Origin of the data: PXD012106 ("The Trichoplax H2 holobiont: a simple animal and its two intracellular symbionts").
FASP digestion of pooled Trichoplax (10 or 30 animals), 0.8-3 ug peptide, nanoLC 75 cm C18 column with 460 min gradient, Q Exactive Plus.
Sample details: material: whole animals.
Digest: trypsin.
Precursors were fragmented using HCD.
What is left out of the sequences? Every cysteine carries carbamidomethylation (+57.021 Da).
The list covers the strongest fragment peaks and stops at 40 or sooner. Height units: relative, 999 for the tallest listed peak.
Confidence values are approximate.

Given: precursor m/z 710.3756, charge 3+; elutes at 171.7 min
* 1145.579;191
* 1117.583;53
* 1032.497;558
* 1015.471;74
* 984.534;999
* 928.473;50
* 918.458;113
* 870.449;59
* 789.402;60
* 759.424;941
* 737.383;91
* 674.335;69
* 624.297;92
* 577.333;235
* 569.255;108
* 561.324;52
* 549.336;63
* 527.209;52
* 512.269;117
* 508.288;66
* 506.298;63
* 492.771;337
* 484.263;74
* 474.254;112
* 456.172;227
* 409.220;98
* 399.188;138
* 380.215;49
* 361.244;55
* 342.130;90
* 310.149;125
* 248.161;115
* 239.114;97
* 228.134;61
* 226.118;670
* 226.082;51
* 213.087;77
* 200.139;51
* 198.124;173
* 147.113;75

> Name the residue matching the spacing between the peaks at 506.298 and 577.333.
The residue mass of alanine (A) is 71.037, which matches the gap of 71.035.

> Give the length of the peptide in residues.
It contains 19 residues.

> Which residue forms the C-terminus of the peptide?
Lysine, i.e. K.

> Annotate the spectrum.
147.113 y(1) +K, 248.161 y(2) +T, 361.244 y(3) +I, 561.324 y(5) +AE, 759.424 y(7) +PT, 380.215 y(7)++, 984.534 y(9) +PQ, 492.771 y(9)++, 506.298 b(4), 577.333 b(5) +A, 918.458 b(8) +PDE, 1032.497 b(9) +N, 1145.579 b(10) +I, 870.449 y(8)-NH3, 1015.471 b(9)-NH3, 549.336 a(5), 1117.583 a(10), 198.124 internal PQ-CO, 200.139 internal NI-CO, 213.087 internal PD, 226.118 internal PQ, 228.134 internal NI, 342.130 internal PDE, 399.188 internal PTAE, 456.172 internal PDEN, 512.269 internal PTAEI, 569.255 internal PDENI, 624.297 internal PQPTAE

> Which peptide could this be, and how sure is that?
1. KITYAPDENIPQPTAEITK: high

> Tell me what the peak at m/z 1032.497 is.
m/z 1032.497 = b(9); the first 9 residues (KITYAPDEN), charge 1+.

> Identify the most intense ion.
The ion observed at m/z 984.534 is y(9). It represents the last 9 residues (PQPTAEITK), charge 1+.